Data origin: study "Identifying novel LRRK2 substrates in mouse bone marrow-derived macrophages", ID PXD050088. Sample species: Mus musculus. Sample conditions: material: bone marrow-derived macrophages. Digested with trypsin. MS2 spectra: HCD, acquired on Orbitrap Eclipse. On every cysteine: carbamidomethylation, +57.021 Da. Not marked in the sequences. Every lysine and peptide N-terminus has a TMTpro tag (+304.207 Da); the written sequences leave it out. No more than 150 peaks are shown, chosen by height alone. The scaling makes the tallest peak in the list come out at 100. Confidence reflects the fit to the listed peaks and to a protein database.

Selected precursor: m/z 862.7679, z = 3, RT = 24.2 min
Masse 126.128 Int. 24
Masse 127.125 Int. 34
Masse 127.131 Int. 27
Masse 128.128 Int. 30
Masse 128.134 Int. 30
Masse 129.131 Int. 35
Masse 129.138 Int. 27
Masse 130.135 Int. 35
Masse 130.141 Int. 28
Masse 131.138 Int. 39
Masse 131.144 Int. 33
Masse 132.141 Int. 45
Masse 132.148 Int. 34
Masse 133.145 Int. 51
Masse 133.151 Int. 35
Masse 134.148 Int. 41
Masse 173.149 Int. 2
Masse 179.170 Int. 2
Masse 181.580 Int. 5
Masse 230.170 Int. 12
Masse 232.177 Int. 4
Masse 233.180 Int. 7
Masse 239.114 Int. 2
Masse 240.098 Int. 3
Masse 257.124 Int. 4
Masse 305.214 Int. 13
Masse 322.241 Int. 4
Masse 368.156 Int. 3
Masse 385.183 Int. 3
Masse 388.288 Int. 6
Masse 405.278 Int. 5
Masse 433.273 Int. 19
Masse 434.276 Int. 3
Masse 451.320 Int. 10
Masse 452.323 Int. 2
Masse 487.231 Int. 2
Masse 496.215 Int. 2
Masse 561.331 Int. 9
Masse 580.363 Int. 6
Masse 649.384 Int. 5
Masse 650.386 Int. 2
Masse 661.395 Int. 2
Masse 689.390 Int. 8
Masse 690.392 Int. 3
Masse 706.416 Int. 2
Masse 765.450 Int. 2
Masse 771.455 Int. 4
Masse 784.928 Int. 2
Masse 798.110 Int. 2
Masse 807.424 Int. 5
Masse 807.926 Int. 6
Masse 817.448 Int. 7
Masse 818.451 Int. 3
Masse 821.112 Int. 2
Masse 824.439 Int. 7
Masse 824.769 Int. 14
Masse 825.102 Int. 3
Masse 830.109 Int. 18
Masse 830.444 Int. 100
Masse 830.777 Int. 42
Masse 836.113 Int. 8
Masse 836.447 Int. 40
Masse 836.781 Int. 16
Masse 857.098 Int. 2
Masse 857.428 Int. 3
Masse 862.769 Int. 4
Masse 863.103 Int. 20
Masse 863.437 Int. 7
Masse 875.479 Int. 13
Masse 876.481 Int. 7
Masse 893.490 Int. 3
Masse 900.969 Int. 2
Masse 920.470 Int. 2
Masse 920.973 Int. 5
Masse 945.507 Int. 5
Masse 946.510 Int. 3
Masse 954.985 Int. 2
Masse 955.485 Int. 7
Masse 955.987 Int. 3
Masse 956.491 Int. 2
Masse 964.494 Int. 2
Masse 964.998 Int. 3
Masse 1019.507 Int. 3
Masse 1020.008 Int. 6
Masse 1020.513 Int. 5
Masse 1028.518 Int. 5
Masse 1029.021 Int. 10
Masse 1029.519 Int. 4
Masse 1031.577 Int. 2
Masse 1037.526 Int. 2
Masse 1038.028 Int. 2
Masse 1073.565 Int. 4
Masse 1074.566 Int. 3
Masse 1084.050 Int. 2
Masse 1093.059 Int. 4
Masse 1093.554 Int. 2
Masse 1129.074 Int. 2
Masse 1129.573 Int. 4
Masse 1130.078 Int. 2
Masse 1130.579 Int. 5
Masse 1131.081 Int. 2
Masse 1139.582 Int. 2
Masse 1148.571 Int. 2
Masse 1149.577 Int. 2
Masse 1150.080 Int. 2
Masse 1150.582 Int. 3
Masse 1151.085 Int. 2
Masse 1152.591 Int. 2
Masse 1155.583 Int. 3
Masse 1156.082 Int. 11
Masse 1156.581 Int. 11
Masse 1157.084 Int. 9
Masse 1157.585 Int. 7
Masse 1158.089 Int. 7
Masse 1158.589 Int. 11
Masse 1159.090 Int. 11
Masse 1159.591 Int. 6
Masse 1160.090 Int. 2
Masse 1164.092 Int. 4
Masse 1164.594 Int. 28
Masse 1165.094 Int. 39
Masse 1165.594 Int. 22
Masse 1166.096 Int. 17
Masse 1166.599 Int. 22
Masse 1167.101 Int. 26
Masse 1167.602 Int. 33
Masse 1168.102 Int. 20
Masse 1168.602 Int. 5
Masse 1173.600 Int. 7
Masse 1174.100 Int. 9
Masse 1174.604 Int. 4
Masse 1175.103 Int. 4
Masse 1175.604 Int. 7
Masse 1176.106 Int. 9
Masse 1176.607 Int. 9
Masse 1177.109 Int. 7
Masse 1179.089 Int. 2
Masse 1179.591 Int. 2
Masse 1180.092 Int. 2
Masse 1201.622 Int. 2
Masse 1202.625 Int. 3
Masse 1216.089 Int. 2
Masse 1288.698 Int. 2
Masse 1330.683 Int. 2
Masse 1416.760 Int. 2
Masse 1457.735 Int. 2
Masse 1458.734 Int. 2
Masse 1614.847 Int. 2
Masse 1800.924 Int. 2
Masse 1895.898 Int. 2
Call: QQQQQQQQQRPES[Phospho]EK (99%)
Modified residues: phosphorylation on S13 | Formula: C91[13C]14H175N30[15N]4O39P | Monoisotopic mass: 2585.2844 Da | Mass error: -1.0 ppm | Bonds covered: 12 of 14 | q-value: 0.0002 | Protein's organism: Mus musculus | Measured neutral mass: 2585.282 Da | Order not fixed by the main ion series: P11-E12
Peaks accounted for: 451.32 is y1; 580.36 is y2; 487.23 is y5++; 433.27 is b1; 561.33 is b2; 689.39 is b3; 817.45 is b4; 945.51 is b5; 1073.57 is b6; 1201.62 is b7; 1457.74 is b9; 807.42 is b10++; 920.47 is b12++; 649.38 is y3-H3PO4; 875.48 is y5-H3PO4; 1031.58 is y6-H3PO4; 836.45 is y11-H3PO4++; 964.49 is y13-H3PO4++; 954.99 is b13-H3PO4++; 1019.51 is b14-H3PO4++; 405.28 is a1; 661.40 is a3; 830.11 is parent-H3PO4+++; 857.10 is parent-NH3+++; 862.77 is parent+++; 385.18 is QQQ internal; 305.21 is whole tag; 126.13 is tag reporter; 127.13 is tag reporter; 127.13 is tag reporter; 128.13 is tag reporter; 128.13 is tag reporter; 129.13 is tag reporter; 129.14 is tag reporter; 130.14 is tag reporter; 130.14 is tag reporter; 131.14 is tag reporter; 131.14 is tag reporter; 132.14 is tag reporter; 132.15 is tag reporter; 133.15 is tag reporter; 133.15 is tag reporter; 134.15 is tag reporter; 434.28 is b1 iso1; 452.32 is y1 iso1; 650.39 is y3-H3PO4 iso1; 690.39 is b3 iso1; 807.93 is b10++ iso1; 818.45 is b4 iso1; 857.43 is parent-NH3+++ iso1; 876.48 is y5-H3PO4 iso1; 946.51 is b5 iso1; 965.00 is y13-H3PO4++ iso1; 1020.01 is b14-H3PO4++ iso1; 1020.51 is b14-H3PO4++ iso2; 1074.57 is b6 iso1; 1458.73 is b9 iso1